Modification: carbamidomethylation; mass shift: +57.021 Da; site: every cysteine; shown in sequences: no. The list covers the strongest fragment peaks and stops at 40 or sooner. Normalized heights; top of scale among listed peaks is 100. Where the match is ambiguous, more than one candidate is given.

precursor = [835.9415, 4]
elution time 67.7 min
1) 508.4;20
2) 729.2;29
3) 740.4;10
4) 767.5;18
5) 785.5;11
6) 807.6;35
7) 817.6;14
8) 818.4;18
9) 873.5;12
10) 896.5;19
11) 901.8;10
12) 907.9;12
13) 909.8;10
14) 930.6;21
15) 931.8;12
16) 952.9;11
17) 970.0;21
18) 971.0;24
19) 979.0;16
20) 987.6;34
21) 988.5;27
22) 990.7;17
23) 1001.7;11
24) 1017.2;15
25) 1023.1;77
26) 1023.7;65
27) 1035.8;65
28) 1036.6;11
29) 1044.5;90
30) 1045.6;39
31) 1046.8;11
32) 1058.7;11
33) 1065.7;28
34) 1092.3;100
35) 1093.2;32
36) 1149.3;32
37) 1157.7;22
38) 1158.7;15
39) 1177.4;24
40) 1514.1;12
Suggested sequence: VADKIQLINNMLDKVNEMIIGGGM[+15.9949]AFTFLK selected as M+1
Estimated confidence: 0.20
Competing matches: VADKIQLINN[+0.9840]MLDKVNEMIIGGGM[+15.9949]AFTFLK - 0.20; VADKIQLIN[+0.9840]NMLDKVNEMIIGGGM[+15.9949]AFTFLK - 0.15; VADKIQLINNMLDKVN[+0.9840]EMIIGGGM[+15.9949]AFTFLK - 0.15
Neutral mass: 3339.737 Da (M+1 peak)
Explained peaks for the first candidate:
  508.4 y4
  873.5 y7
  930.6 y8
  987.6 y9
  1044.5 y10
  1157.7 y11
  970.0 b17++
  1035.8 b18++
  1092.3 b19++
  1177.4 b21++
  785.5 b21+++
  988.5 y9 M+1
  1045.6 y10 M+1
  1158.7 y11 M+1

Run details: Sample species: Rattus norvegicus. Sample details: strain: Brown Norway; material: retina. The peptides result from digestion with trypsin. The instrument in this experiment was LTQ Orbitrap Velos. MS2 resolution: low (0.5 m/z tolerance).